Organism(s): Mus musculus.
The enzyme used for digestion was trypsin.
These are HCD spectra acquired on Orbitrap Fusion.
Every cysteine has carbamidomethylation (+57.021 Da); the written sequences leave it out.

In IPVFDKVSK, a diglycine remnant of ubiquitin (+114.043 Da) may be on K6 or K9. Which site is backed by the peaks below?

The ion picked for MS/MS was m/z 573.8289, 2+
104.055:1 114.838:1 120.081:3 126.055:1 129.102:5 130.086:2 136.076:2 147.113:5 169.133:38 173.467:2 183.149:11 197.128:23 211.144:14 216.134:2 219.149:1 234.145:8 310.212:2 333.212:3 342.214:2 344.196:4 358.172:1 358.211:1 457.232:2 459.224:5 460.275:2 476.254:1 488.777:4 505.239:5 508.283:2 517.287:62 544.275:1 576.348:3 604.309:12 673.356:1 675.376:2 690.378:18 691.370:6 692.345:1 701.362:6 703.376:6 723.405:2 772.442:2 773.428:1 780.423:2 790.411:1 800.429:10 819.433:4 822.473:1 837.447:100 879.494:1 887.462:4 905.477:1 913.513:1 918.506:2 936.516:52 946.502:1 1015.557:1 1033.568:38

Checked against y1 at 147.113, y2 at 234.145 and y3 at 333.212: K6 fits, no fit for K9. The site is K6, that is, IPVFDK[GG]VSK.

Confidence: firm
Matched peaks: 147.113 y1, 234.145 y2, 333.212 y3, 690.378 y5, 837.447 y6, 936.516 y7, 1033.568 y8, 517.287 y8^2, 211.144 b2, 310.212 b3, 913.513 b7, 129.102 y1-H2O, 130.086 y1-NH3, 216.134 y2-H2O, 673.356 y5-NH3, 819.433 y6-H2O, 918.506 y7-H2O, 1015.557 y8-H2O, 508.283 y8-H2O^2, 183.149 a2, 169.133 int(PV-CO), 197.128 int(PV), 342.214 int(K[GG]V), 344.196 int(PVF), 358.172 int(DK[GG]), 459.224 int(PVFD), 505.239 int(FDK[GG]), 544.275 int(DK[GG]VS), 604.309 int(VFDK[GG]), 701.362 int(PVFDK[GG]), 800.429 int(PVFDK[GG]V), 120.081 immonium F